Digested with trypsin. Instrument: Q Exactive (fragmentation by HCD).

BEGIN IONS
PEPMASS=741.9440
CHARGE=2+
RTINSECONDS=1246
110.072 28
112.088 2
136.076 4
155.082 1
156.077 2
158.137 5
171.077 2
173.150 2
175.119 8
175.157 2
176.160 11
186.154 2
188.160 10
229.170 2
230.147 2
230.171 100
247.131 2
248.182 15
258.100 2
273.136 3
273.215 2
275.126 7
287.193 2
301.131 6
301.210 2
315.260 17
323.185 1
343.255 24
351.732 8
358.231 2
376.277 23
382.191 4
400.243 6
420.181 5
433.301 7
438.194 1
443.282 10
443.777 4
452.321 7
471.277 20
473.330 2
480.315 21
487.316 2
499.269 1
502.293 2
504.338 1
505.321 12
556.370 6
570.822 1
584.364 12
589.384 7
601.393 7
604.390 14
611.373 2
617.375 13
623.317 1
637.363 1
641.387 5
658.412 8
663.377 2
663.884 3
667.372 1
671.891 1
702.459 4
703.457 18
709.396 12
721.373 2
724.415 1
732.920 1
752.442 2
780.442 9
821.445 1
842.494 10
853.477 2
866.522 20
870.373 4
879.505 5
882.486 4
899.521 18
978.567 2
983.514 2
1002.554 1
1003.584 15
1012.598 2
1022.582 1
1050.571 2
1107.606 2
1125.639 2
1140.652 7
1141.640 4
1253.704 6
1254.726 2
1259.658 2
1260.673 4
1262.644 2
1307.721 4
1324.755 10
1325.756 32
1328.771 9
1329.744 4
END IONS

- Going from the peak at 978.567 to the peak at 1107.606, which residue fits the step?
  The step is 129.039; glutamate (E) has residue mass 129.043 and matches it.

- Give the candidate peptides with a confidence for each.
  (tmt)-IHHYVVEK(tmt) [0.99]

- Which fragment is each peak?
  cleaved tag = 230.171 | imm. H = 110.072 | b1 = 343.255 | y1 = 376.277 | b2 = 480.315 | y5 = 866.522 | y4 = 703.457 | a1 = 315.260 | y6 = 1003.584 | y3 = 604.390 | b3 = 617.375 | y2 = 505.321 | b4 = 780.442 | y7 = 1140.652 | a2 = 452.321 | a3 = 589.384 | b5 = 879.505 | imm. Y = 136.076 | y6^2+ = 502.293 | b6 = 978.567 | a4 = 752.442 | b7 = 1107.606 | y2-H2O = 487.316 | y7^2+ = 570.822 | int. HYVV = 499.269

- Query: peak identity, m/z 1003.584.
  The signal at m/z 1003.584 is annotated y6: the last 6 residues (HYVVEK), charge 1+.

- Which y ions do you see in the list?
  y1, y2, y3, y4, y5, y6 and y7.

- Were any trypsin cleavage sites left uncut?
  The peptide contains none.